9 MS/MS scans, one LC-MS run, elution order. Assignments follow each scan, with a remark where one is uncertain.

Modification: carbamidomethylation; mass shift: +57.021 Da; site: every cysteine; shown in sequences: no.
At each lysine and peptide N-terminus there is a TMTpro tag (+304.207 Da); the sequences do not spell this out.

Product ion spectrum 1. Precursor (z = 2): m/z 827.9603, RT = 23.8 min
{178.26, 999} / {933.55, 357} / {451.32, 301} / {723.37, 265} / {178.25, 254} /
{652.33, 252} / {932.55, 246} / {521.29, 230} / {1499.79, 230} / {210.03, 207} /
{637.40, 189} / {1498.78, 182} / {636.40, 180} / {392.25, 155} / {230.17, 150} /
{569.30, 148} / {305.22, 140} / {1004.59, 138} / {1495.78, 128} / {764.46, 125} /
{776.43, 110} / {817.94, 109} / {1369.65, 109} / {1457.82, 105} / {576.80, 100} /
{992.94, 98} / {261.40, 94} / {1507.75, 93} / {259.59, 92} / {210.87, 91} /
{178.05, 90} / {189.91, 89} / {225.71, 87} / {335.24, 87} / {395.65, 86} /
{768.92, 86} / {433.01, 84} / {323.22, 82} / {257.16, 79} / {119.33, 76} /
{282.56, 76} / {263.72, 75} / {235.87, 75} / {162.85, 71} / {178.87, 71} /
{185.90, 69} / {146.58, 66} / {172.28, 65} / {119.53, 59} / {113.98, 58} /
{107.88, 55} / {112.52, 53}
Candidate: SEMAPAQGQK (99%)
Elemental formula: C58[13C]14H121N15[15N]4O22S; From protein: Ribosome-binding protein 1 (Rrbp1, Q99PL5)
Fragment matches:
451.32 y1
636.40 y3
764.46 y4
932.55 y6
392.25 b1
521.29 b2
652.33 b3
723.37 b4
305.22 tag ion

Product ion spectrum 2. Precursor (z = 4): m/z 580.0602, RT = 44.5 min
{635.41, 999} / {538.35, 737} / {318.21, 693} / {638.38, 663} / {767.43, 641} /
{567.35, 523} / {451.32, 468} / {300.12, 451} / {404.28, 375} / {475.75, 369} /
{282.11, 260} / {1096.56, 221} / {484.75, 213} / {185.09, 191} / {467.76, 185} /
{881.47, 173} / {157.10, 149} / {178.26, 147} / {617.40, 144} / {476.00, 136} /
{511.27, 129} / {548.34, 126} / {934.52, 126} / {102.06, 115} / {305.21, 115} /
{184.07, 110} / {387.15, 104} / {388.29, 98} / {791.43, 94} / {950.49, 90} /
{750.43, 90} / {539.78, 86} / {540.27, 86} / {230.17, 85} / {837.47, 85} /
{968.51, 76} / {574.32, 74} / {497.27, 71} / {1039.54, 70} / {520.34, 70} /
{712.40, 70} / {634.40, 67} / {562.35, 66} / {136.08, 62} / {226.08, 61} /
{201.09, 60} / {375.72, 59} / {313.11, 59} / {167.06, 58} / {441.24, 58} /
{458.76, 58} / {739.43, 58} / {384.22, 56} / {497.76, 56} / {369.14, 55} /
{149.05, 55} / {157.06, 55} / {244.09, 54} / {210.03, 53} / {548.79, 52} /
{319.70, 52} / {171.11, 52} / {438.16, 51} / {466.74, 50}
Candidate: VYAENSAGLSSPSDPSK (99%)
Elemental formula: C88[13C]14H163N21[15N]4O35; From protein: Titin (Ttn, A2ASS6)
Fragment matches:
451.32 y1
538.35 y2
635.41 y3
318.21 y3++
750.43 y4
375.72 y4++
837.47 y5
934.52 y6
467.76 y6++
404.28 b1
567.35 b2
638.38 b3
767.43 b4
881.47 b5
968.51 b6
1039.54 b7
1096.56 b8
520.34 y2-H2O
617.40 y3-H2O
458.76 y6-H2O++
950.49 b6-H2O
739.43 a4
157.10 internal SP-CO
171.11 internal GL
185.09 internal SP
201.09 internal AE
226.08 internal EN-H2O
244.09 internal EN
282.11 internal PSD-H2O
300.12 internal PSD
387.15 internal SPSD
102.06 immonium E
136.08 immonium Y
305.21 tag ion

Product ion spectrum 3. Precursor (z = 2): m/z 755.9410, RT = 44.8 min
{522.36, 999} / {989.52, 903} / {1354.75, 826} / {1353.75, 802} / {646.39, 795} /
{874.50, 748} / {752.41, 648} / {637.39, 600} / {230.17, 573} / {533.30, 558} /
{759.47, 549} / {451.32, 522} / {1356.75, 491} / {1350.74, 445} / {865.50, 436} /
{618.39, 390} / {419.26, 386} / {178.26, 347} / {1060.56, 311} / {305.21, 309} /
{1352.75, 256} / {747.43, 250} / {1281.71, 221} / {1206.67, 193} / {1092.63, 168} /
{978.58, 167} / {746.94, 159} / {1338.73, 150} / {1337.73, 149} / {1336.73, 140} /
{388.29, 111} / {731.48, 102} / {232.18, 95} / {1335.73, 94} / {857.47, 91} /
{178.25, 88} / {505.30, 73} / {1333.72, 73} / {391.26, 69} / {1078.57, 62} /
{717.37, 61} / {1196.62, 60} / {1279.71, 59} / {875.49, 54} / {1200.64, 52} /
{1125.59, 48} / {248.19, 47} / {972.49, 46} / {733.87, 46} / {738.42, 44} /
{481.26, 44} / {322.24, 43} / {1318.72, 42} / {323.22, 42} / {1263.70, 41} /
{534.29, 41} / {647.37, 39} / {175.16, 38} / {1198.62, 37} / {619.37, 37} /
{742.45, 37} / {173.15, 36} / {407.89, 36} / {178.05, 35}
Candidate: NNLIDDAK (99%)
Elemental formula: C53[13C]14H113N13[15N]4O21; From protein: Peroxisomal coenzyme A diphosphatase NUDT7 (Nudt7, Q99P30)
Fragment matches:
451.32 y1
522.36 y2
637.39 y3
752.41 y4
865.50 y5
978.58 y6
1092.63 y7
419.26 b1
533.30 b2
646.39 b3
759.47 b4
874.50 b5
989.52 b6
1060.56 b7
742.45 b4-NH3
857.47 b5-NH3
972.49 b6-NH3
391.26 a1
505.30 a2
618.39 a3
731.48 a4
746.94 p-H2O++
747.43 p-NH3++
305.21 tag ion

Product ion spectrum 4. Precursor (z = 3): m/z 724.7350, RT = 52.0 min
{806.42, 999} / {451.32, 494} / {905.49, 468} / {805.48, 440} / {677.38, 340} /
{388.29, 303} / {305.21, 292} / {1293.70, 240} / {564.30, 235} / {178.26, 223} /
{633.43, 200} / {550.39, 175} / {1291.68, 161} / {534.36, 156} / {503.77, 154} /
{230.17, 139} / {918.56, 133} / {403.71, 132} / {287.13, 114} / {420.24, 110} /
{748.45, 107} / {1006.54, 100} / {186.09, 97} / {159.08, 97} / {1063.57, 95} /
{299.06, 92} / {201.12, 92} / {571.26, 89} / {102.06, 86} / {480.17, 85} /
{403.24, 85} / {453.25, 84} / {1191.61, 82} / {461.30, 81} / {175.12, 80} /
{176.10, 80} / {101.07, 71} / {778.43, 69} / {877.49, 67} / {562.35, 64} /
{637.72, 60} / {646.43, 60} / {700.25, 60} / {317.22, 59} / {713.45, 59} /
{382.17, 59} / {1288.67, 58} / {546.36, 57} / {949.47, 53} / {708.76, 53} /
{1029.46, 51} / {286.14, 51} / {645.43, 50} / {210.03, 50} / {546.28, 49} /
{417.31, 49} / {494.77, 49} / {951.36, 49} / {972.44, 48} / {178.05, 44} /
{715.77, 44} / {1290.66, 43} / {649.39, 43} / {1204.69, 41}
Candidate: QINCEVTESSGIVK (90%)
Elemental formula: C80[13C]14H160N20[15N]4O31S; From protein: Integrin alpha-4 (Itga4, Q00651)
Fragment matches:
451.32 y1
550.39 y2
546.36 b2
949.47 b5
101.07 immonium Q
102.06 immonium E
305.21 tag ion

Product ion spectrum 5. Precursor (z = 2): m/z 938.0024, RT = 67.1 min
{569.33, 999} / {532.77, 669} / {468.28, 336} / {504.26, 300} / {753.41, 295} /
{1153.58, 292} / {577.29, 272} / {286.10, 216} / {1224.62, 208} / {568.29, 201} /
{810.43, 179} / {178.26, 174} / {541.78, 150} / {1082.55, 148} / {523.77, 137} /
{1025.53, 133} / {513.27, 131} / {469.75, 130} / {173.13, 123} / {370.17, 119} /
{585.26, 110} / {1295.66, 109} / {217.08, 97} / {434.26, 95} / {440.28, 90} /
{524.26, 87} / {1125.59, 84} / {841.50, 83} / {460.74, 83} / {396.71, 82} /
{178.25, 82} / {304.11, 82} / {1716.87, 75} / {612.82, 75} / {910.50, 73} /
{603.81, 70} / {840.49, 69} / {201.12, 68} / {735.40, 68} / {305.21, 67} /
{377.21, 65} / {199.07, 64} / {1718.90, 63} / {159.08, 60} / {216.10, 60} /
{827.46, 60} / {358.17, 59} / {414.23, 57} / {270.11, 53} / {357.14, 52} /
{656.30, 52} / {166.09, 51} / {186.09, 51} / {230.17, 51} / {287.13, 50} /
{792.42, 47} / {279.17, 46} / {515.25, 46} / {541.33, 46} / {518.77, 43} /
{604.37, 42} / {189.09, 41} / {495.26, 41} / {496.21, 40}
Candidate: EIGVGCDLLPSPTGR (60%); other (40%)
Fragment matches:
840.49 y8
434.26 b1
604.37 b3
469.75 y9-NH3++
305.21 tag ion

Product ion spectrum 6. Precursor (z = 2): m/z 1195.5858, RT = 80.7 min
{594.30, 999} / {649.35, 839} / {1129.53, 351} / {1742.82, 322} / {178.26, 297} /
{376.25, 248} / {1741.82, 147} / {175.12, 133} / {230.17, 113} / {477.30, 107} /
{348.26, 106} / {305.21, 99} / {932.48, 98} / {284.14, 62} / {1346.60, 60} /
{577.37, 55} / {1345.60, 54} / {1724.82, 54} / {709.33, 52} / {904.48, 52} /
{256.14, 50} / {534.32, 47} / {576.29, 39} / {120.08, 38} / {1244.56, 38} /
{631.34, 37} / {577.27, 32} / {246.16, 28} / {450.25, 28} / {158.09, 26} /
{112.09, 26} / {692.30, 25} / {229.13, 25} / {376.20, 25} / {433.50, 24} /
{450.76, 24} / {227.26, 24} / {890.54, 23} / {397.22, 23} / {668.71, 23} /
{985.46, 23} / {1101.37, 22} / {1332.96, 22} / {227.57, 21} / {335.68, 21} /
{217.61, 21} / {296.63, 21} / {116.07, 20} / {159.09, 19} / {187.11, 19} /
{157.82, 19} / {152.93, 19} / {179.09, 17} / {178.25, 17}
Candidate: ATGDPWLTDGSYLDGSGFAR (99%)
Elemental formula: C100[13C]7H157N25[15N]2O35
Fragment matches:
175.12 y1
246.16 y2
450.25 y4
594.30 y6
709.33 y7
1129.53 y11
1244.56 y12
1345.60 y13
1741.82 y16
376.25 b1
477.30 b2
534.32 b3
649.35 b4
932.48 b6
158.09 y1-NH3
229.13 y2-NH3
376.20 y3-NH3
576.29 y6-H2O
577.27 y6-NH3
692.30 y7-NH3
631.34 b4-H2O
348.26 a1
904.48 a6
256.14 internal PW-CO
284.14 internal PW
397.22 internal PWL
112.09 immonium R-NH3
120.08 immonium F
159.09 immonium W
305.21 tag ion
1346.60 y13 iso1

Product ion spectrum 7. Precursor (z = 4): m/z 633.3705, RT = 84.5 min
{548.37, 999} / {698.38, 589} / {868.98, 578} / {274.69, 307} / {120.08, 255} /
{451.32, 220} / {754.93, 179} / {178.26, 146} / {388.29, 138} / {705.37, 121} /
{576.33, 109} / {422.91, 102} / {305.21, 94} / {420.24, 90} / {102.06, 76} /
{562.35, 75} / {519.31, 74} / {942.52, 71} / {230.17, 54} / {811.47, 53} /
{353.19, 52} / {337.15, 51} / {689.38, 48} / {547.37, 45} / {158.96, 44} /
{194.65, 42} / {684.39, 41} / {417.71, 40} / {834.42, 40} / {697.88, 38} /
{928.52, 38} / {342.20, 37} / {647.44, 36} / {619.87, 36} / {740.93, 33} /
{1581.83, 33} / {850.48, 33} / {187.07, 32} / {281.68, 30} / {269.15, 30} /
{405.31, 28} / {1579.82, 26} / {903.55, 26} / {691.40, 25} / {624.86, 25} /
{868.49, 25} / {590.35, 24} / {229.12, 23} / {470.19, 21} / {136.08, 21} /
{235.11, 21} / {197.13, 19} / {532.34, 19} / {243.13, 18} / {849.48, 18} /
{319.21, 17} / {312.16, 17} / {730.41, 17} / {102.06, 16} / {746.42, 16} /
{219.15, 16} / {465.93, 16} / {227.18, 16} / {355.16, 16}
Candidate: DVGEEKELLDFVPK (99%)
Elemental formula: C97[13C]21H191N19[15N]6O34; From protein: Ankyrin-1 (Ank1, Q02357)
Fragment matches:
451.32 y1
548.37 y2
274.69 y2++
647.44 y3
420.24 b1
519.31 b2
576.33 b3
705.37 b4
834.42 b5
698.38 b7++
754.93 b8++
811.47 b9++
868.98 b10++
942.52 b11++
624.86 b6-H2O++
689.38 b7-H2O++
187.07 internal GE
197.13 internal VP
227.18 internal LL
229.12 internal LD
243.13 internal EL
342.20 internal LLD
562.35 internal EK
691.40 internal EEK
102.06 immonium E
120.08 immonium F
305.21 tag ion

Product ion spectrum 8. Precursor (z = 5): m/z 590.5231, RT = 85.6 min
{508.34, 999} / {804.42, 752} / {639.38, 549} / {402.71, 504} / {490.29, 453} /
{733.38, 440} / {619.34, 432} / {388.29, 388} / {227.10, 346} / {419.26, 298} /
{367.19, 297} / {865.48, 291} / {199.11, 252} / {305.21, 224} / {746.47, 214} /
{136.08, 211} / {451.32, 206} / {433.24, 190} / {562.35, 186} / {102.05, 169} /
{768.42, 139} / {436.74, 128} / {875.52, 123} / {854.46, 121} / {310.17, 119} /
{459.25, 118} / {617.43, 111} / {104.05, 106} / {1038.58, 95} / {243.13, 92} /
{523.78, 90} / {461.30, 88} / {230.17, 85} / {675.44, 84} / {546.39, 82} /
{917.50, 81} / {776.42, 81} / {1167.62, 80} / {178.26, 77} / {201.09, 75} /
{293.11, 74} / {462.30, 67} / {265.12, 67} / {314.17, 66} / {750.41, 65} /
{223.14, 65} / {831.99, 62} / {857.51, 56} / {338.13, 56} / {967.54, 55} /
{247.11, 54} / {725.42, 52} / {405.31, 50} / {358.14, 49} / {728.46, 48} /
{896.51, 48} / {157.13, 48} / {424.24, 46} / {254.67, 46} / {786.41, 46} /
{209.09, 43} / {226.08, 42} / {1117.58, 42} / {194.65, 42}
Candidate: NAENAIEALKEYEPEMGK (99%)
Elemental formula: C111[13C]21H213N25[15N]6O41S
Fragment matches:
451.32 y1
508.34 y2
254.67 y2++
639.38 y3
768.42 y4
865.48 y5
433.24 y5++
419.26 b1
490.29 b2
619.34 b3
733.38 b4
804.42 b5
917.50 b6
1117.58 b8
831.99 b10++
896.51 b11++
750.41 y4-H2O
424.24 y5-H2O++
786.41 b5-H2O
462.30 a2
776.42 a5
199.11 internal EP-CO
201.09 internal AE
209.09 internal EP-H2O
227.10 internal EP
243.13 internal IE
265.12 internal EY-CO
293.11 internal EY
314.17 internal AIE
358.14 internal PEM
546.39 internal LK
562.35 internal KE
617.43 internal ALK
675.44 internal LKE
725.42 internal KEY
746.47 internal EALK
854.46 internal KEYE
102.05 immonium E
104.05 immonium M
136.08 immonium Y
305.21 tag ion

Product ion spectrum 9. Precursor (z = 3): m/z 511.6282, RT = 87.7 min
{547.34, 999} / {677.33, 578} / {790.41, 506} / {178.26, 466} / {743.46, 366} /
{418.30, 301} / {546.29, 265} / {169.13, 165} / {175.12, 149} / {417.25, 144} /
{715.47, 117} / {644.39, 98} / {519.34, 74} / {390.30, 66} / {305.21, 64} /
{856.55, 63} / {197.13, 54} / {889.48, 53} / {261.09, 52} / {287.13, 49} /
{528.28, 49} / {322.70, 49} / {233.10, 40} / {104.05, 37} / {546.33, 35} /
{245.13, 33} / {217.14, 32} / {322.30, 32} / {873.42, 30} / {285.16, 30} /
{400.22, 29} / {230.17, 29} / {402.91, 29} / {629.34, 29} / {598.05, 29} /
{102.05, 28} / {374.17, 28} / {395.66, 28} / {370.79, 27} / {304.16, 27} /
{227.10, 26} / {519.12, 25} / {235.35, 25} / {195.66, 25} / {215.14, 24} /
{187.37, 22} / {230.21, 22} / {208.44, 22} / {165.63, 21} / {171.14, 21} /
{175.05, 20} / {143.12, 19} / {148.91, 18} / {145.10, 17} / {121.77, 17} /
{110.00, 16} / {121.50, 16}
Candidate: LEPVIMELER (99%)
Elemental formula: C62[13C]7H118N14[15N]2O20S
Fragment matches:
175.12 y1
304.16 y2
417.25 y3
546.29 y4
677.33 y5
790.41 y6
889.48 y7
418.30 b1
547.34 b2
644.39 b3
743.46 b4
856.55 b5
287.13 y2-NH3
400.22 y3-NH3
528.28 y4-H2O
390.30 a1
519.34 a2
715.47 a4
169.13 internal PV-CO
197.13 internal PV
217.14 internal IM-CO
227.10 internal EP
233.10 internal ME-CO
245.13 internal IM
261.09 internal ME
374.17 internal IME
102.05 immonium E
104.05 immonium M
305.21 tag ion

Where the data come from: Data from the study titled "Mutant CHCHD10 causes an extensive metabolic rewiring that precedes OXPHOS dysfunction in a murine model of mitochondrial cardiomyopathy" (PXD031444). This one is from Mus musculus. Experimental condition: material: heart. Proteins were digested with trypsin. The mass spectrometer used was Orbitrap Fusion Lumos, with HCD as the fragmentation method.